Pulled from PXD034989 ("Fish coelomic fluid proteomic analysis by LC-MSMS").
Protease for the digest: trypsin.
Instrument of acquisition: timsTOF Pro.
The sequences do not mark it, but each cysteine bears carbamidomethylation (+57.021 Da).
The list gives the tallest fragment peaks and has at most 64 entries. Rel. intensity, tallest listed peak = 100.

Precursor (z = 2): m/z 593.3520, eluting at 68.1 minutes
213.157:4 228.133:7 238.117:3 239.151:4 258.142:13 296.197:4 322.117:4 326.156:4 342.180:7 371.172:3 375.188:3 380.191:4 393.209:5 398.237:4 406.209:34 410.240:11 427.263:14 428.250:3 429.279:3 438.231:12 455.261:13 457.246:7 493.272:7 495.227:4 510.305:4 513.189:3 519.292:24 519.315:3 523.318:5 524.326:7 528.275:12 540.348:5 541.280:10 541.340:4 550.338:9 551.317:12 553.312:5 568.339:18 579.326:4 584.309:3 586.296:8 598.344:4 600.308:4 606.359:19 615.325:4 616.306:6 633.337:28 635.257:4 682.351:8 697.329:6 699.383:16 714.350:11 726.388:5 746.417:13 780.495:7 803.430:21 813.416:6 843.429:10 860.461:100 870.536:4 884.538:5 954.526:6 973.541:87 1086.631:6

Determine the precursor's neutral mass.
In daltons, 1184.689, from (m/z − 1.00728) × 2.

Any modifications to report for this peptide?
No modifications to list.

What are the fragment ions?
y8	860.461
y9	973.541
y3	406.209
y5	633.337
y4	519.292
y7	803.430
y2-NH3	258.142
y6	746.417
y8-NH3	843.429
int LN	228.133
b8	780.495
y10	1086.631
y5-NH3	616.306
int GLNL	398.237
b2	213.157

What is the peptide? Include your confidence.
VILGGLNLMQK (very high, 99%)

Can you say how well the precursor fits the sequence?
Taking 593.3548 as the calculated m/z, the error equals -4.8 ppm.

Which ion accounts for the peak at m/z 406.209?
It is y3 at m/z 406.209: the last 3 residues (MQK), charge 1+.

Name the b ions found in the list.
b2 and b8.